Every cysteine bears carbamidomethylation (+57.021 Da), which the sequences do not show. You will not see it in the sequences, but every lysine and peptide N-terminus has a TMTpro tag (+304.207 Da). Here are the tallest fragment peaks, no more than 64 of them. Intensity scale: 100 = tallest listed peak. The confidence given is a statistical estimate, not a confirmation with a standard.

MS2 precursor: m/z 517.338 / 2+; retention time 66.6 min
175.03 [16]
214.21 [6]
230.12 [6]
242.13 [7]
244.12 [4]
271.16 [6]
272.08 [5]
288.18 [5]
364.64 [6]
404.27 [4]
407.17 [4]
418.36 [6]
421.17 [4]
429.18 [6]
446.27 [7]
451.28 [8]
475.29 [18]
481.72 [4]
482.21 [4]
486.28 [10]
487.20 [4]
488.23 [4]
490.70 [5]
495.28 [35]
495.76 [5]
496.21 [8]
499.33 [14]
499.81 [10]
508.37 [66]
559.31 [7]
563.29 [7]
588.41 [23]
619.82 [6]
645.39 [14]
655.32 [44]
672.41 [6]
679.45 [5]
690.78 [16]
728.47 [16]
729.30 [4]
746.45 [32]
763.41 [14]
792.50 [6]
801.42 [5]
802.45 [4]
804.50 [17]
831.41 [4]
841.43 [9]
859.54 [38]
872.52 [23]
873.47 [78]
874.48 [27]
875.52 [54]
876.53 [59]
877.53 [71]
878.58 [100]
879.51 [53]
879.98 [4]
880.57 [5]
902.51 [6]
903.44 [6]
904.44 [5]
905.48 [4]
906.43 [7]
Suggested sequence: GIIGTLR, leaning, 65%; alternatively GLLGTIR, doubtful, 30%
Observed mass: 1032.661 Da
Identified fragments under the best match: 508.37 [p-H2O++] | 859.54 [b6] | 746.45 [b5] | 588.41 [b3] | 475.29 [b2] | 175.03 [y1] | 728.47 [b5-H2O] | 645.39 [b4] | 841.43 [b6-H2O] | 446.27 [y4] | 559.31 [y5] | 429.18 [y4-NH3] | 672.41 [y6] | 288.18 [y2] | 729.30 [b5-H2O isotope]

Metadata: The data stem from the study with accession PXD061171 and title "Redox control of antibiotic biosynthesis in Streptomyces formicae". Source organism: Streptomyces formicae. Biomass from SFM agar (5 days, cellophane) lysed in SDS, chloroform/methanol precipitation, trypsin digestion in SDC, TMT16plex labelling, pooled, high-pH reversed-phase fractionation, LC-MS/MS on Orbitrap Eclipse. The sample: material: whole-cell biomass; medium: SFM agar; time: 5 days growth. For digestion, trypsin was used. Acquisition: CID on Orbitrap Eclipse. Fragments were measured at unit resolution, so match them within 0.5 m/z.